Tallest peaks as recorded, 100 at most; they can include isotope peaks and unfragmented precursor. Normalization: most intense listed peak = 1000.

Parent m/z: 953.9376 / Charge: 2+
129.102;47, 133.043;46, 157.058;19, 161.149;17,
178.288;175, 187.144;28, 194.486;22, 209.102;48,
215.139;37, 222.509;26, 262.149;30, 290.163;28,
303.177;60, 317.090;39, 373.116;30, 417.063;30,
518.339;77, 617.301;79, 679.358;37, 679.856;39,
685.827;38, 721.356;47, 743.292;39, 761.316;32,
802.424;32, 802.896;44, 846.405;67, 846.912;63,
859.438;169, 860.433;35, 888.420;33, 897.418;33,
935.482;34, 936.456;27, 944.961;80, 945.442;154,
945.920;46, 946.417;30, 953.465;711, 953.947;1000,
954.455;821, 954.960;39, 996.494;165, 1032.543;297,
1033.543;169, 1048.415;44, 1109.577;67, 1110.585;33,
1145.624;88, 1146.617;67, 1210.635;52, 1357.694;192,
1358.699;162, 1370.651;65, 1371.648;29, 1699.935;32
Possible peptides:
#1 MGYNAC[Carbamidomethyl]TLHGGKGQEQR, probability 99%
Monoisotopic mass: 1905.8574 Da
Mass error: +1.7 ppm
Intensity explained: 16%
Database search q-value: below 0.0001
Order not shown by the fragments: G2-N4, G11-K12, G13-E15, Q16-R17
Ion assignments: imm C(cam) (133.043) | y2 (303.177) | y5 (617.301) | y12^2 (685.827) | y13^2 (721.356) | y7 (802.424) | y8 (859.438) | y16^2 (888.420) | y9 (996.494) | b9 (1048.415) | y10 (1109.577) | y10 M+1 (1110.585) | y11 (1210.635) | y12 (1370.651) | y12 M+1 (1371.648)

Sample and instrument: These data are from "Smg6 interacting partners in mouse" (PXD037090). The sample is from Mus musculus. The sample: material: chromatoid body from testis; genotype: Smg6 germ-cell conditional knockout (Ngn3-Cre); extract: DDX4 immunoprecipitation (chromatoid body isolation). The proteins were cleaved with trypsin. The instrument in this experiment was LTQ Orbitrap Elite; ions were fragmented by HCD.